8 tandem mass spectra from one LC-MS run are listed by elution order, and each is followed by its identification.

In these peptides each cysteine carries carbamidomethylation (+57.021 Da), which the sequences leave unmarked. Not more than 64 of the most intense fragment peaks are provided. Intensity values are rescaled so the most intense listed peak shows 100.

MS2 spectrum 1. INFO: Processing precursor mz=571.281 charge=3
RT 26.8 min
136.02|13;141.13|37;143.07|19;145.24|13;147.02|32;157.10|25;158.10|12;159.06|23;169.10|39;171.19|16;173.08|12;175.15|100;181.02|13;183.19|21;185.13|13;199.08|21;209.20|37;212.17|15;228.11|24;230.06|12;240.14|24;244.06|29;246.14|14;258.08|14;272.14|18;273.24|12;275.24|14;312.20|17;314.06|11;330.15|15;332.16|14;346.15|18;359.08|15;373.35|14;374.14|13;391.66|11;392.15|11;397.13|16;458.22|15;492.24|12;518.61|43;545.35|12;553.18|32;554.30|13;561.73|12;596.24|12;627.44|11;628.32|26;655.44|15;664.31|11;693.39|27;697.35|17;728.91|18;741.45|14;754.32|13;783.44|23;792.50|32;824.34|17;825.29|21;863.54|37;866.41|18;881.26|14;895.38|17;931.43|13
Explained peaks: y1 +R (175.15), y4 +ETS (492.24), y6 +AT (664.31), y8 +GA (792.50), y9 +A (863.54), y15^2 (693.39), y16^2 +A (728.91), y17^3 +P (518.61), b2 +SA (159.06), b2-H2O (141.13), a3 (228.11)
Proposed sequence: SAPAASVGAHAGAATETSR
P(correct): 0.90

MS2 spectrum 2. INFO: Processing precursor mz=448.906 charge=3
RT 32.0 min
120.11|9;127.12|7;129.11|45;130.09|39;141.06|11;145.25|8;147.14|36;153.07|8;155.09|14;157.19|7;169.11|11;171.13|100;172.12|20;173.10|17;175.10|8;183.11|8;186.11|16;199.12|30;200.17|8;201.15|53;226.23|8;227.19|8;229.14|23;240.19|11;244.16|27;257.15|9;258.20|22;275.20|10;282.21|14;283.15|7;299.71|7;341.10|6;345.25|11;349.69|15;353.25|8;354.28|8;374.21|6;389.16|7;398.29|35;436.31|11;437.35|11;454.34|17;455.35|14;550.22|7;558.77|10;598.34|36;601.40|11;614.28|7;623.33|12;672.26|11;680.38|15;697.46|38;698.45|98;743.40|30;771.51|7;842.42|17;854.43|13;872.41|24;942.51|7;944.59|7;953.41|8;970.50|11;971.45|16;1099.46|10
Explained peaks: y1 +K (147.14), y2 +Q (275.20), y3 +V (374.21), y8 (944.59), y10^2 +AT (558.77), y11^2 +E (623.33), b2 +VE (229.14), b9 (971.45), y1-H2O (129.11), y2-H2O (257.15), y2-NH3 (258.20), y5-NH3 (601.40), y11-H2O^2 (614.28), b3-H2O (282.21), b9-H2O (953.41), a2 (201.15)
Proposed sequence: VEATGLREDVQK
P(correct): 0.99

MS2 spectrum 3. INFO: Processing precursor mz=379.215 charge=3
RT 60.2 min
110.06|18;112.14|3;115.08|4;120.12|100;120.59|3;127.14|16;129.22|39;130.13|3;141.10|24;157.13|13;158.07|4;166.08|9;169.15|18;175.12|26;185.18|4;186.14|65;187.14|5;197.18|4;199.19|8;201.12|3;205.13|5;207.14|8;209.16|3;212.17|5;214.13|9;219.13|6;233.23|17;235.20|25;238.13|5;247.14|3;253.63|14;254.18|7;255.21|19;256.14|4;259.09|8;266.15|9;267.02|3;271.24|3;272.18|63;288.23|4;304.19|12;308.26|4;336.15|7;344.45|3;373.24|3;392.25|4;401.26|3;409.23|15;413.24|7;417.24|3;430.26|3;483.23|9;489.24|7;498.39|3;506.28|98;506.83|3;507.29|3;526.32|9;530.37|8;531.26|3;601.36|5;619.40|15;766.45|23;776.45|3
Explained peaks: y1 +R (175.12), y2 +P (272.18), y3 +H (409.23), y4 +P (506.28), y4^2 (253.63), y5 +L (619.40), y6 +F (766.45), b2 +NV (214.13), b3 +G (271.24), y1-H2O (157.13), y2-NH3 (255.21), y3-NH3 (392.25), a2 (186.14), H immonium (110.06), F immonium (120.12)
Proposed sequence: NVGVFLPHPR
P(correct): 0.99

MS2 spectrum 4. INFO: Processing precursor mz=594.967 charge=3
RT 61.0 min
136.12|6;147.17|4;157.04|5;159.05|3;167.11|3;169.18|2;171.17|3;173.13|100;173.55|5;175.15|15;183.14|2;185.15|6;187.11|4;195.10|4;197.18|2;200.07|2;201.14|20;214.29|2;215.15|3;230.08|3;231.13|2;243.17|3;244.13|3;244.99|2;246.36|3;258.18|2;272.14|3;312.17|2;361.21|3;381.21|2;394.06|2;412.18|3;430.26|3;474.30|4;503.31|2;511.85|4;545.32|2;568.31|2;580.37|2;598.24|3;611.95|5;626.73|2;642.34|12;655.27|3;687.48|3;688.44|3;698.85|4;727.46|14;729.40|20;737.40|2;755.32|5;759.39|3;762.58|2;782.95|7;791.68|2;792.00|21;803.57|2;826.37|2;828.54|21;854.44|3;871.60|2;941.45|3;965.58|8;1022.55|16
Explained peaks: y1 +R (175.15), y3 +AD (361.21), y5 +AL (545.32), y6 +P (642.34), y7 +S (729.40), y8 +V (828.54), y9 +H (965.58), y10 +G (1022.55), y10^2 (511.85), y11^2 +L (568.31), y12^2 +S (611.95), y14^2 +SS (698.85), y15^2 +G (727.46), y16^2 +E (792.00), b2 +SI (201.14), y2-H2O (272.14), b2-H2O (183.14), b3-H2O (312.17), a2 (173.13)
Proposed sequence: SIEGSSSLGHVSPALADR
P(correct): 0.99

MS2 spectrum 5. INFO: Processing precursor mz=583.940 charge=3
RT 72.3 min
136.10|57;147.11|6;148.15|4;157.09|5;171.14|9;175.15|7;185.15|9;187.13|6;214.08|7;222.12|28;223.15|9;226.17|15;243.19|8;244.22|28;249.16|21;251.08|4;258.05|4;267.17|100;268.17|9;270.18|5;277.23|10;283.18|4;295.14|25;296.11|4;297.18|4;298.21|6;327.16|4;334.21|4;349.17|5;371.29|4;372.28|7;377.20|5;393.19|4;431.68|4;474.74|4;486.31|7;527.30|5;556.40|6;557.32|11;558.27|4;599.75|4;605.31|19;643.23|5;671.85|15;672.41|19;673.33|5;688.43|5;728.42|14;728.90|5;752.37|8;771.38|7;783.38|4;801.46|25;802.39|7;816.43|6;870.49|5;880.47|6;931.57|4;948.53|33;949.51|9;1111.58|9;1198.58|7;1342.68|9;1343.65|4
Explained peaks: y1 +K (147.11), y2 +P (244.22), y3 +K (372.28), y4 +N (486.31), y5 +A (557.32), y6 +D (672.41), y7 +E (801.46), y8 +F (948.53), y8^2 (474.74), y9 +Y (1111.58), y9^2 (556.40), y10 +S (1198.58), y10^2 (599.75), y12 +GS (1342.68), y12^2 (671.85), y13^2 +L (728.42), b2 +MY (295.14), y2-H2O (226.17), a2 (267.17), Y immonium (136.10), y5 M+1 (558.27), y6 M+1 (673.33), y12 M+1 (1343.65)
Proposed sequence: MYLGSSYFEDANKPK
P(correct): 0.99

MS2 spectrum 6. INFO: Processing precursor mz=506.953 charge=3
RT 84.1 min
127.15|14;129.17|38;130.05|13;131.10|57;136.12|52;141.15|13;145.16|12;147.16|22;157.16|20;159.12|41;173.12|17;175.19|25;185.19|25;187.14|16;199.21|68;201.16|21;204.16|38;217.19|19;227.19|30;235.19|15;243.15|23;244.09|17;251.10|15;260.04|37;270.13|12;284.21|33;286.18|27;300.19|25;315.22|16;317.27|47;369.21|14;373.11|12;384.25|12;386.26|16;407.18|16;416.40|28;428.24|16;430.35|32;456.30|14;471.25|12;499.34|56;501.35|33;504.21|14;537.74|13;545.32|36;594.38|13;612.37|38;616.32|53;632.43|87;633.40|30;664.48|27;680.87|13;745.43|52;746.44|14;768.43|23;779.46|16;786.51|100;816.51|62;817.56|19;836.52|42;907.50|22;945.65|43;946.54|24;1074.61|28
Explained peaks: y1 +K (147.16), y2 +G (204.16), y3 +L (317.27), y3^2 (159.12), y4 +L (430.35), y5 +A (501.35), y6 +Y (664.48), y7 +D (779.46), y8 +G (836.52), y9 +A (907.50), b3 +AKD (315.22), b4 +A (386.26), b5 +L (499.34), b6 +L (612.37), b9^2 +AGD (428.24), b11^2 +YA (545.32), y1-H2O (129.17), y2-NH3 (187.14), y3-NH3 (300.19), b4-NH3 (369.21), Y immonium (136.12)
Proposed sequence: AKDALLAGDYALLGK
P(correct): 0.99

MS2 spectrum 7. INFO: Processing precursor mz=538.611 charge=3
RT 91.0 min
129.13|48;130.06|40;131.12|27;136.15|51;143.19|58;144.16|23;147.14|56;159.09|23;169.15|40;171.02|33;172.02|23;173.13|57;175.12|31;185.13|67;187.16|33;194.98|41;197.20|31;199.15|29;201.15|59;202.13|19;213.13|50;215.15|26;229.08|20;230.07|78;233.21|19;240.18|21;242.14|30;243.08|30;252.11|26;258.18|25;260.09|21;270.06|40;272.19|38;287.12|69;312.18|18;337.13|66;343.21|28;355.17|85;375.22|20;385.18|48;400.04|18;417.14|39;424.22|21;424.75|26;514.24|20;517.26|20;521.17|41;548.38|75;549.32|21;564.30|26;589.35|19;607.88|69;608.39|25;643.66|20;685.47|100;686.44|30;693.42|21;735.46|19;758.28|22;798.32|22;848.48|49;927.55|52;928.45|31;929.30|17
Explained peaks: y1 +R (175.12), y2 +P (272.19), y3 +L (385.18), y4 +Y (548.38), y5 +H (685.47), y5^2 (343.21), y7 +EL (927.55), y8^2 +I (521.17), y9^2 +S (564.30), y10^2 +S (607.88), b2 +DN (230.07), b3 +G (287.12), Y immonium (136.15), y4 M+1 (549.32), y5 M+1 (686.44), y7 M+1 (928.45)
Proposed sequence: DNGLSSIELHYLPR
P(correct): 0.99

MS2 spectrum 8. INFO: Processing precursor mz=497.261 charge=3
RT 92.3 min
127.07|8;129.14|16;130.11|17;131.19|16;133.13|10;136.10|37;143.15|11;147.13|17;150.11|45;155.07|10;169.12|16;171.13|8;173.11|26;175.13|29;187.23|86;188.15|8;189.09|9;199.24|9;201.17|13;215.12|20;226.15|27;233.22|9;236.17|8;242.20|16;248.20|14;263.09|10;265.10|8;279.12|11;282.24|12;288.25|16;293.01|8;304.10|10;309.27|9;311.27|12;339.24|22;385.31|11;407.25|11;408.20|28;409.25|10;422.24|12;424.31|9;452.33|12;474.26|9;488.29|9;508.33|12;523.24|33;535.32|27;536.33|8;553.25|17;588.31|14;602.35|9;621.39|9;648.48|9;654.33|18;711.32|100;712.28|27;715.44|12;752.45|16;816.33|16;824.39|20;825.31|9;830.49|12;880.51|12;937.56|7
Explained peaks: y1 +K (147.13), y2 +T (248.20), y3 +C (408.20), y4 +D (523.24), y5 +M (654.33), y6 +G (711.32), y7 +I (824.39), y8 +L (937.56), b2 +TI (215.12), b4 +IG (385.31), y1-H2O (129.14), y1-NH3 (130.11), b6-H2O (535.32), a2 (187.23), y10^2 or b6 (553.25), y3 M+1 (409.25), b6-H2O M+1 (536.33), y6 M+1 (712.28), y7 M+1 (825.31)
Proposed sequence: TIIGPALIGMDCTK
P(correct): 0.99

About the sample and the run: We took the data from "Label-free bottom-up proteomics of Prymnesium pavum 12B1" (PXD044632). Organism(s): Prymnesium parvum. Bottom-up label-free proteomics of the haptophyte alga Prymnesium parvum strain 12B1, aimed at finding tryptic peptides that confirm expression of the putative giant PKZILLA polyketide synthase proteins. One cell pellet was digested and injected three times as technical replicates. Lyophilized cells lysed in urea/SDS buffer, sonicated, reduced (DTT), alkylated (IAA), trypsin digested; nanoLC C18 (150 mm) 183-min gradient, Orbitrap Fusion positive mode, data-dependent HCD with ion-trap MS2. Sample details: strain: 12B1; material: lyophilized cell pellet; extract: tryptic peptides (urea/SDS lysate). Digestion enzyme: trypsin. Mass spectrometer Orbitrap Fusion, fragmentation HCD. Fragments were measured at unit resolution, so match them within 0.5 m/z.